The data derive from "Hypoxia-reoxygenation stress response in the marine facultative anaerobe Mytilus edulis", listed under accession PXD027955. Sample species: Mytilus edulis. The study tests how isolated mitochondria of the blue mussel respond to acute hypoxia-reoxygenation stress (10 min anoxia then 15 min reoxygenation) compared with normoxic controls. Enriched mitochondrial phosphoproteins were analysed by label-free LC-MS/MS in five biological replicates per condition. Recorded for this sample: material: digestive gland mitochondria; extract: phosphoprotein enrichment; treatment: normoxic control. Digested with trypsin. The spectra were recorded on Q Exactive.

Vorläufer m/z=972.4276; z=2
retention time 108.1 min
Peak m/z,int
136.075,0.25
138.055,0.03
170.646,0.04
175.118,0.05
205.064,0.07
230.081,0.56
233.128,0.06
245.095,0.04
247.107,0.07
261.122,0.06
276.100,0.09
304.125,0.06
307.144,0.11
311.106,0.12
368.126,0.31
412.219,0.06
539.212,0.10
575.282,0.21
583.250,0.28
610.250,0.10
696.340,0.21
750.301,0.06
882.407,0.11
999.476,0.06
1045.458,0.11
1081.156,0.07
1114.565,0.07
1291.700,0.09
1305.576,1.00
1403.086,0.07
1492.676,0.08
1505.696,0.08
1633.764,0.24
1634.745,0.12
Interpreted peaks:
ion	m/z
y2 +C[Carbamidomethyl]K	307.144
y4 +EF	583.250
y5 +I	696.340
y7 +DA	882.407
y8 +Y	1045.458
y10 +PY	1305.576
y12 +SL	1505.696
y14 +GA	1633.764
b2 +YM[Oxidation]	311.106
b3 +G	368.126
b2-CH4SO	247.107
b6-CH4SO	575.282
int M[Oxidation]G	205.064
int PY-CO	233.128
int PY	261.122
int M[Oxidation]GA	276.100
int PYYD	539.212
int PYYDA	610.250
immonium Y	136.075
Hits:
  YM[Oxidation]GASLPYYDAIEFC[Carbamidomethyl]K - high, 99%
Elemental formula: C89H126N18O27S2 | Intensity explained: 71% | From protein: SRCR domain-containing protein (MEDL_37353, A0A8S3SWP0) | Taxon: Mytilus edulis | Observed mass: 1942.841 Da | Residues the ladder does not order: Y1-M2, S5-L6, P7-Y8, D10-A11, E13-F14, C15-K16